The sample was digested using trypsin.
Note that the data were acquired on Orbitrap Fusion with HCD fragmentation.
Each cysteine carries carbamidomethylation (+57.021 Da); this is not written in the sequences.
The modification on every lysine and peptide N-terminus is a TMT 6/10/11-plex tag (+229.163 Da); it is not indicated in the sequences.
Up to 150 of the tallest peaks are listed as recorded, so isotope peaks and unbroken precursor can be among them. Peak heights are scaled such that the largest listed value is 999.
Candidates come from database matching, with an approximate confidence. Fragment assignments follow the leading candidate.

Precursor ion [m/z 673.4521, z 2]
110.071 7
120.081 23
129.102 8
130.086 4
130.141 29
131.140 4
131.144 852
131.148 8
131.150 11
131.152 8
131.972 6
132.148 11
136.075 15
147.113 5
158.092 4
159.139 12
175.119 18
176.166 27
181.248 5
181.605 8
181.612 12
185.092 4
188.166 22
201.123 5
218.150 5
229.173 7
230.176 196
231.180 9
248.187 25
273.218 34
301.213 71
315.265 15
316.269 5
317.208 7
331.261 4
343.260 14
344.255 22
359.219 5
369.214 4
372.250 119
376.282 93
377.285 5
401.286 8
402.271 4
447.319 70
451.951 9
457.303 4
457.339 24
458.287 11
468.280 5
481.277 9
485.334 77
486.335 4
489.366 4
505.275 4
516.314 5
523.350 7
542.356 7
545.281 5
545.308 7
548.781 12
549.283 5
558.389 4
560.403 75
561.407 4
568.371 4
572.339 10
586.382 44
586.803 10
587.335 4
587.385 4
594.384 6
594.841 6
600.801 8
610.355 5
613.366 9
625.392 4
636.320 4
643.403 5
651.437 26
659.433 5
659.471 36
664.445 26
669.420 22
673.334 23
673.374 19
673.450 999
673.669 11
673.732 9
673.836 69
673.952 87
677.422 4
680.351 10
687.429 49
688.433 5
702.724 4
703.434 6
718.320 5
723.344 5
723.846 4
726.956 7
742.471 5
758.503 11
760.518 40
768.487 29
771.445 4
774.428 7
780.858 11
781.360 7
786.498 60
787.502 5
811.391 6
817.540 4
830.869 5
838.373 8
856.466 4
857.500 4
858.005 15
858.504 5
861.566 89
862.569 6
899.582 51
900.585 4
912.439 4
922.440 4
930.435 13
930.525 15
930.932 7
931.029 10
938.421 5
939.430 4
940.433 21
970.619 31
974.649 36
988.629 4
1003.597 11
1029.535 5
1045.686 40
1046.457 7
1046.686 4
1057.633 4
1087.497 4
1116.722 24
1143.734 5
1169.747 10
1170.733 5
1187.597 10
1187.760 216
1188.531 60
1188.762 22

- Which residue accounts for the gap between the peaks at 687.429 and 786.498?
  The observed gap, 99.069, agrees with the residue mass of valine (V), 99.068.

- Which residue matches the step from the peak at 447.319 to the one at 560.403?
  The gap comes to 113.084. The residue that fits is leucine or isoleucine (L/I), residue mass 113.084.

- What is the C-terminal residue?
  Lysine, i.e. K.

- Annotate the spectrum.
  y1 = 376.282; y2 = 447.319; y3 = 560.403; y4 = 659.471; y5 = 760.518; y6 = 861.566; y7 = 974.649; y8 = 1045.686; y8(2+) = 523.350; b1 = 301.213; b2 = 372.250; b3 = 485.334; b4 = 586.382; b5 = 687.429; b6 = 786.498; b7 = 899.582; b8 = 970.619; b4-H2O = 568.371; b5-H2O = 669.420; b6-H2O = 768.487; a1 = 273.218; a2 = 344.255; a3 = 457.339; a4 = 558.389; a5 = 659.433; a6 = 758.503; prec-H2O(2+) = 664.445; prec(2+) = 673.450; internal TV = 201.123; tag reporter = 130.141; tag reporter = 131.140; tag reporter = 131.144; tag reporter = 131.148; tag reporter = 131.150; tag reporter = 131.152; y1 13C = 377.285; b3 13C = 486.335; y3 13C = 561.407; b4 13C = 587.385; b5 13C = 688.433; b6 13C = 787.502; y6 13C = 862.569; b7 13C = 900.585; y8 13C = 1046.686

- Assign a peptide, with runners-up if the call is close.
    AAITTVLAK - 0.99

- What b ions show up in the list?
  b1, b2, b3, b4, b5, b6, b7 and b8.